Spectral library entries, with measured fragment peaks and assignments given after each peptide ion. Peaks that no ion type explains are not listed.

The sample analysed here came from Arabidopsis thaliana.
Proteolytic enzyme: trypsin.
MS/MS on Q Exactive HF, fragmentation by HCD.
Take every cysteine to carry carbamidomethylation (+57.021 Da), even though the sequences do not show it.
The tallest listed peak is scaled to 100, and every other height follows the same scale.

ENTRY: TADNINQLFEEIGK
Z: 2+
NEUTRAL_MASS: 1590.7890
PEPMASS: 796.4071
peak_mz  rel. int.  annotation
101.072  16  imm(Q)
102.056  20  imm(E)
120.081  100  imm(F)
129.102  59  y1-H2O
130.086  19  y1-NH3
145.097  42  a2
147.113  60  y1
173.092  44  b2
186.124  10  y2-H2O
204.134  66  y2
288.120  18  b3
317.215  17  y3
402.164  39  b4
446.265  14  y4
487.251  13  a5
515.247  23  b5
575.308  11  y5
629.294  13  b6
722.370  50  y6
835.444  12  y7
1077.566  93  y9
1190.629  13  y10
$$$$
Probability: 90%